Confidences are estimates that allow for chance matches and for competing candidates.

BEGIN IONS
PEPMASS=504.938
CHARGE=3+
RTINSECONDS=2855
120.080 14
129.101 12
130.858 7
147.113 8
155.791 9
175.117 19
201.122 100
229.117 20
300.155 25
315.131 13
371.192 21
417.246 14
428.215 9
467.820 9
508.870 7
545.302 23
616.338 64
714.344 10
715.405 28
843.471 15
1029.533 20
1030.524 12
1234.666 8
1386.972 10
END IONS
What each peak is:
m/z 175.117: y1 +R
m/z 417.246: y3 +IE
m/z 545.302: y4 +Q
m/z 616.338: y5 +A
m/z 715.405: y6 +V
m/z 843.471: y7 +Q
m/z 1029.533: y9 +GE
m/z 229.117: b2 +DI
m/z 300.155: b3 +A
m/z 371.192: b4 +A
m/z 201.122: a2
m/z 315.131: int(GEQ)
m/z 428.215: int(IGEQ)
Top hit: DIAAIGEQVAQIER [very high]
Modifications: none
Molecular formula: C64H109N19O23
Cleavages seen: 10 of 13
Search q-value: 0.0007
Source protein: Spectrin beta chain (unc-70, E0AHA7)
Location: 1911-1924
Protein's organism: Caenorhabditis elegans

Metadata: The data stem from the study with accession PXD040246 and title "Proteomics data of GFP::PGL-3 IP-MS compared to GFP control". Organism(s): Caenorhabditis elegans. Experimental condition: material: embryos; treatment: heat stress (26 °C); extract: GFP-Trap immunoprecipitation. Proteolysis: trypsin. For these measurements the instrument was Orbitrap Exploris 480 and fragmentation was done by HCD.